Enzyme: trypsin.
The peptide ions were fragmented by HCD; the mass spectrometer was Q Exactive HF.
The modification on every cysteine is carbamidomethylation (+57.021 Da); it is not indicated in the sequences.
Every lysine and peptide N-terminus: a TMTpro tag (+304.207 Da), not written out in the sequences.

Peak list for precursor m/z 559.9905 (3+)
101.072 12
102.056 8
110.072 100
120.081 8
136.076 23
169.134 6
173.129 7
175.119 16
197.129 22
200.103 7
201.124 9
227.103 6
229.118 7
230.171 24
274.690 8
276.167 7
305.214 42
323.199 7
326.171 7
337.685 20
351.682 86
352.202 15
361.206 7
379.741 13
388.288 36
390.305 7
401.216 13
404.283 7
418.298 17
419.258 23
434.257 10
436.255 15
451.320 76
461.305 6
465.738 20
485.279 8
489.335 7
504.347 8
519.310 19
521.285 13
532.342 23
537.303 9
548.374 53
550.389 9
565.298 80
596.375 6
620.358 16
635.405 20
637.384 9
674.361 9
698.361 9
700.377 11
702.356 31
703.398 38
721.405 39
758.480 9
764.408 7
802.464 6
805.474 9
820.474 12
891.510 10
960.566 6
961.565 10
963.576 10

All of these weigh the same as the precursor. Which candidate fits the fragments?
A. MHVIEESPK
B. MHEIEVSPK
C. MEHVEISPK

Option: C; peptide: MEHVEISPK. Matched b and y ions: 5 for A, 7 for B and 10 for C.

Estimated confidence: confident
Labelled peaks:
Imm-E	102.06
Imm-H	110.07
int IS-CO	173.13
int IS	201.12
int VE	229.12
y2++	274.69
cleaved tag	305.21
b3++	351.68
b4++	401.22
b1	436.26
y1	451.32
b5++	465.74
a2	537.30
y2	548.37
b2	565.30
y3	635.41
a3	674.36
b3	702.36